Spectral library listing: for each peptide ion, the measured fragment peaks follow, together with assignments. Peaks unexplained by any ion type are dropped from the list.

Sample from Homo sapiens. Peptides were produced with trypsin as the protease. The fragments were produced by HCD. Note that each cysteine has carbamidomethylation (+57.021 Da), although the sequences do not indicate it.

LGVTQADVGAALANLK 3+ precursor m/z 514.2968
- 912.478 | 6 <b10>
- 856.528 | 10 <y9>
- 841.446 | 26 <b9>
- 757.457 | 93 <y8>
- 700.437 | 27 <y7>
- 685.354 | 90 <b7>
- 668.331 | 10 <b7-NH3>
- 667.344 | 12 <b7-H2O>
- 629.400 | 96 <y6>
- 570.329 | 6 <b6>
- 558.363 | 100 <y5>
- 553.303 | 12 <b6-NH3>
- 499.291 | 23 <b5>
- 445.278 | 87 <y4>
- 428.252 | 10 <y4-NH3>
- 416.179 | 24 <TQAD internal>
- 374.241 | 27 <y3>
- 371.228 | 12 <b4>
- 370.211 | 10 <ALAN internal>
- 357.215 | 10 <y3-NH3>
- 353.218 | 9 <b4-H2O>
- 315.203 | 6 <y6^2>
- 315.129 | 11 <QAD internal>
- 299.172 | 30 <LAN internal>
- 279.684 | 6 <y5^2>
- 270.181 | 5 <b3>
- 260.197 | 17 <y2>
- 230.114 | 22 <TQ internal>
- 200.104 | 15 <QA internal>
- 187.072 | 10 <AD internal>
- 186.088 | 15 <AN internal>
- 185.129 | 13 <AL internal>
- 157.134 | 20 <AL-CO internal>
- 147.113 | 10 <y1>
- 129.103 | 16 <y1-H2O>
Confidence: 0.99

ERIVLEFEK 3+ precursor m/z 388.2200
- 740.425 | 4 <b6>
- 665.351 | 34 <y5>
- 611.388 | 20 <b5>
- 593.376 | 9 <b5-H2O>
- 583.392 | 7 <a5>
- 552.267 | 52 <y4>
- 534.256 | 37 <y4-H2O>
- 498.303 | 100 <b4>
- 480.292 | 31 <b4-H2O>
- 470.309 | 25 <a4>
- 423.223 | 43 <y3>
- 399.235 | 59 <b3>
- 381.224 | 14 <b3-H2O>
- 371.239 | 16 <a3>
- 286.151 | 31 <b2>
- 277.118 | 10 <EF internal>
- 276.155 | 18 <y2>
- 269.124 | 14 <b2-NH3>
- 268.140 | 11 <b2-H2O>
- 259.107 | 5 <EF-H2O internal>
- 258.145 | 25 <y2-H2O>
- 249.124 | 14 <EF-CO internal>
- 243.133 | 10 <LE internal>
- 215.138 | 7 <LE-CO internal>
- 147.113 | 27 <y1>
- 130.086 | 12 <y1-NH3>
- 129.102 | 15 <y1-H2O>
- 120.081 | 13 <immonium F>
Confidence: 0.99